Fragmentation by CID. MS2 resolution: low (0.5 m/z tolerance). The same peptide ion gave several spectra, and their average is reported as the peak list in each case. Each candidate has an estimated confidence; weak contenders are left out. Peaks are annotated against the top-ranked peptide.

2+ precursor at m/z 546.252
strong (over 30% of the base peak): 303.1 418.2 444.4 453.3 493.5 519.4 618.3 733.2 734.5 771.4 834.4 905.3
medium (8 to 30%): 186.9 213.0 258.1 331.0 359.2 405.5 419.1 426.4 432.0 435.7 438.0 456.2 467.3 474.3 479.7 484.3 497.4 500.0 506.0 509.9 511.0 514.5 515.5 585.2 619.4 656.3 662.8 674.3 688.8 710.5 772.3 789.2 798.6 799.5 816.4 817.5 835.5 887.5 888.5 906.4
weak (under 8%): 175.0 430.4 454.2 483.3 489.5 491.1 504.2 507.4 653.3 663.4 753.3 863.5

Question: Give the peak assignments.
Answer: 175.0 [y1]; 303.1 [y2]; 418.2 [y3]; 618.3 [y5]; 733.2 [y6]; 834.4 [y7]; 905.3 [y8]; 453.3 [y8^2]; 186.9 [b2]; 258.1 [b3]; 359.2 [b4]; 474.3 [b5]; 674.3 [b7]; 789.2 [b8]; 816.4 [y7-H2O]; 456.2 [b5-H2O]; 656.3 [b7-H2O]; 419.1 [y3 iso1]; 619.4 [y5 iso1]; 817.5 [y7-H2O iso1]; 835.5 [y7 iso1]; 906.4 [y8 iso1]

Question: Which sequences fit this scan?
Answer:
- DAATDSIDQR: near certain

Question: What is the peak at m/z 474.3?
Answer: At m/z 474.3 the ion is b5, which denotes the first 5 residues (DAATD), charge 1+.

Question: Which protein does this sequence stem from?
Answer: ATP-dependent RNA helicase rok1 (rok1, Q09775), residues 255 to 264.